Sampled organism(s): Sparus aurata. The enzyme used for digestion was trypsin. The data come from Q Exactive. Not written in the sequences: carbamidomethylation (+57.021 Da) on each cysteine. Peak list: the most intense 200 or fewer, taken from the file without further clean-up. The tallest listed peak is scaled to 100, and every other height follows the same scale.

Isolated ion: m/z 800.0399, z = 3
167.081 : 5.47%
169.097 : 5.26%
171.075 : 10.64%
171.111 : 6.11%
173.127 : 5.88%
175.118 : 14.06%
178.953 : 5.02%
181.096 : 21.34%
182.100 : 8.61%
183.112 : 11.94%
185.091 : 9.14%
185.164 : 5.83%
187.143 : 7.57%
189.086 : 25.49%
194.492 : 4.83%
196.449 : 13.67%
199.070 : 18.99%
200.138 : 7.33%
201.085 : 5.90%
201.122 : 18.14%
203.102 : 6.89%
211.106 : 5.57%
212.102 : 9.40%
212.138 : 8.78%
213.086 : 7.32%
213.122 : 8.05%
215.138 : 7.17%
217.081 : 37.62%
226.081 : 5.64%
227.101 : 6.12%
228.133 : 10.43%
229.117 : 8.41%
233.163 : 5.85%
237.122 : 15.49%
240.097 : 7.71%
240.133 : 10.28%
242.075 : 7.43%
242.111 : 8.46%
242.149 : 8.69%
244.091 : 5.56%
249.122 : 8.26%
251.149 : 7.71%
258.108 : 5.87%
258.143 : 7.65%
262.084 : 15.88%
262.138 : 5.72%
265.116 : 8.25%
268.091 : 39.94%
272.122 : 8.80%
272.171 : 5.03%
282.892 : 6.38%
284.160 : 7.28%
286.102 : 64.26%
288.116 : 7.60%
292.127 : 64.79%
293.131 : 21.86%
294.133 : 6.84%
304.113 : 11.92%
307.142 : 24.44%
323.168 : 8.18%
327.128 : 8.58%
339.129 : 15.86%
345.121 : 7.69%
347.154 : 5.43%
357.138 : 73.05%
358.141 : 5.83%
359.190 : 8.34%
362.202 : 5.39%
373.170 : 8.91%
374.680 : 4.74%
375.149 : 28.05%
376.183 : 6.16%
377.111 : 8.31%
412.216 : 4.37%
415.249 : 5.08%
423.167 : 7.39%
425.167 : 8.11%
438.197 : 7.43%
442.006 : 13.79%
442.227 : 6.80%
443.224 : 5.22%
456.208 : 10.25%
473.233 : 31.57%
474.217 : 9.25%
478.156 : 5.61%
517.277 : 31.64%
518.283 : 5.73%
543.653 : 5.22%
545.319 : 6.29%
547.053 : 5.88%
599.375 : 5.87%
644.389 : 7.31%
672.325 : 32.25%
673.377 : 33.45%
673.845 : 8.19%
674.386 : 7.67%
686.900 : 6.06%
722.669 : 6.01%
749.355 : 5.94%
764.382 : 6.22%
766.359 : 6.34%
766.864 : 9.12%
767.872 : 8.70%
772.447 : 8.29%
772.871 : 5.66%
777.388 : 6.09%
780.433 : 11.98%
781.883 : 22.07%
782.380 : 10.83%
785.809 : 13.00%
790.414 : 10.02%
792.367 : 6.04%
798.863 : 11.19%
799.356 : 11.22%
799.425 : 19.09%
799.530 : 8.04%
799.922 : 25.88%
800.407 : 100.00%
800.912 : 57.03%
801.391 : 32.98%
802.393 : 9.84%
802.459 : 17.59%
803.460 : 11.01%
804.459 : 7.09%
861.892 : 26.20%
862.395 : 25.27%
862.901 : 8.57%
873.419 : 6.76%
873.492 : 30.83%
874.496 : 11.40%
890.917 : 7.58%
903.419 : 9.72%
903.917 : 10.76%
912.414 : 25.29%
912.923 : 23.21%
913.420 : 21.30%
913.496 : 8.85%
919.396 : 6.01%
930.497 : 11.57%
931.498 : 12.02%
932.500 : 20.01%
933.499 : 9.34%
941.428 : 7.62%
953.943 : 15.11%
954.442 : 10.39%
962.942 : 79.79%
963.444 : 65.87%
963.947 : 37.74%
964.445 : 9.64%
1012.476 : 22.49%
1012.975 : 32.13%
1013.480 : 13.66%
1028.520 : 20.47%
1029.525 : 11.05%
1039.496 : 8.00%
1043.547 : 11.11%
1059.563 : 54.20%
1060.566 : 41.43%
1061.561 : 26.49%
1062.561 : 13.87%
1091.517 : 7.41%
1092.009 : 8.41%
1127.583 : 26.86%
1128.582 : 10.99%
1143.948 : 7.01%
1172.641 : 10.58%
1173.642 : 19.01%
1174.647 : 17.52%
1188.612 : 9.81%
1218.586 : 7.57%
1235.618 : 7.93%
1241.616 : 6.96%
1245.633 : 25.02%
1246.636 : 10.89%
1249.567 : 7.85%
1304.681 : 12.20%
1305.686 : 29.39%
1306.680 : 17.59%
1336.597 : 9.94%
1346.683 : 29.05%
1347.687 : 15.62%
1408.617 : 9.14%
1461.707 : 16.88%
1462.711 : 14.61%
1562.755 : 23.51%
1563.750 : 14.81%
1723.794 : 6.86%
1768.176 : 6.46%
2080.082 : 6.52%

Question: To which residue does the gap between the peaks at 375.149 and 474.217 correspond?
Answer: It works out to 99.068, which fits valine (V) (residue mass 99.068).

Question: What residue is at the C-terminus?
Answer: That is lysine (K).

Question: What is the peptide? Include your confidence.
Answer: {"DTSAVTTCTDTGEWTVRPICK": "99%"}

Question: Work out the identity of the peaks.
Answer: 307.142 is y2; 517.277 is y4; 673.377 is y5; 772.447 is y6; 873.492 is y7; 1059.563 is y8; 1188.612 is y9; 1245.633 is y10; 1346.683 is y11; 673.845 is y11^2; 1461.707 is y12; 1562.755 is y13; 781.883 is y13^2; 861.892 is y14^2; 912.414 is y15^2; 962.942 is y16^2; 1012.476 is y17^2; 1091.517 is y19^2; 217.081 is b2; 304.113 is b3; 375.149 is b4; 474.217 is b5; 772.871 is y13-18^2; 903.419 is y15-18^2; 953.943 is y16-18^2; 199.070 is b2-18; 286.102 is b3-18; 357.138 is b4-18; 456.208 is b5-18; 189.086 is a2; 347.154 is a4; 171.111 is internal-AV; 173.127 is internal-VT-28; 183.112 is internal-VT-18; 185.091 is internal-TT-18; 201.122 is internal-VT; 203.102 is internal-TT; 240.133 is internal-SAV-18; 258.143 is internal-SAV; 262.084 is internal-TC; 288.116 is internal-TGE; 359.190 is internal-TSAV; 377.111 is internal-CTD; 478.156 is internal-TCTD; 358.141 is b4-18 M+1; 518.283 is y4 M+1; 674.386 is y5 M+1; 782.380 is y13^2 M+1; 862.395 is y14^2 M+1; 862.901 is y14^2 M+2; 874.496 is y7 M+1; 903.917 is y15-18^2 M+1; 912.923 is y15^2 M+1; 913.420 is y15^2 M+2; 954.442 is y16-18^2 M+1; 963.444 is y16^2 M+1; 963.947 is y16^2 M+2; 964.445 is y16^2 M+3; 1012.975 is y17^2 M+1; 1013.480 is y17^2 M+2; 1060.566 is y8 M+1; 1061.561 is y8 M+2; 1062.561 is y8 M+3; 1246.636 is y10 M+1; 1347.687 is y11 M+1; 1462.711 is y12 M+1; 1563.750 is y13 M+1
Likely co-fragmented peptide: AEGTNVNLPWNQTR, charge 2, m/z 800.40; its peaks: 175.118 is y1; 201.085 is b2; 258.108 is b3; 801.391 is y6; 1028.520 is y8; 1127.583 is y9